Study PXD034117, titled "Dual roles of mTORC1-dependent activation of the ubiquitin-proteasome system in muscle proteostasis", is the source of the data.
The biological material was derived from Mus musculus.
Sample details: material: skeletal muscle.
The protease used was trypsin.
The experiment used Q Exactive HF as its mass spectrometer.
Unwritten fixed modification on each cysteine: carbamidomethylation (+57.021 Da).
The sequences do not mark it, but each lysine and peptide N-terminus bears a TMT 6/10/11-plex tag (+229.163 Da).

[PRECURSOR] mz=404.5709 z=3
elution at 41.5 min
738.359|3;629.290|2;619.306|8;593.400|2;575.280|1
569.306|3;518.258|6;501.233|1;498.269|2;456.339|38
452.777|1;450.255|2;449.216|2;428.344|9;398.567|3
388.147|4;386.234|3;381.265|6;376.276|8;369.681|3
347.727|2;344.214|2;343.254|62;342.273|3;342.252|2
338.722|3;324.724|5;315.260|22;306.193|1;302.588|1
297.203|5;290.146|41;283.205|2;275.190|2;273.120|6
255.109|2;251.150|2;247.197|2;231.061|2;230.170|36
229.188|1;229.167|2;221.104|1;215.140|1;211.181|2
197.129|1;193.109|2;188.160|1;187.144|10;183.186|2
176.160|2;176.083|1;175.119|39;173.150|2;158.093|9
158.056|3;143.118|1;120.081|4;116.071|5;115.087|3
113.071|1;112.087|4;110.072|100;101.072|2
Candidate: LIHTLDDR - 99%
Modified residues: only the fixed ones
Molecular formula: C50[13C]4H91N14[15N]O16
Calculated monoisotopic mass: 1210.6873 Da
Mass error: +3.0 ppm
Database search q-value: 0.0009
Protein: Serrate RNA effector molecule homolog (Srrt, Q99MR6)
Taxon: Mus musculus
Order taken from the database: L5-D6
Identified fragments: immonium H at 110.072; b(1) at 343.254; y(2) at 290.146; y(1) at 175.119; b(2) at 456.339; intact tag at 230.170; a(1) at 315.260; int TL-CO at 187.144; a(2) at 428.344; y(1)-NH3 at 158.093; y(5) at 619.306; y(2)-NH3 at 273.120; y(4) at 518.258; b(3)^2 at 297.203; immonium R-NH3 at 112.087; y(3)-NH3 at 388.147; y(6)-H2O^2 at 369.681; b(4)-H2O^2 at 338.722; precursor-H2O^3 at 398.567; y(6)-H2O at 738.359; int IH at 251.150; b(3) at 593.400; int DD at 231.061; b(4)^2 at 347.727; int TL-H2O at 197.129; y(4)-NH3 at 501.233; int TL at 215.140; b(6)-H2O^2 at 452.777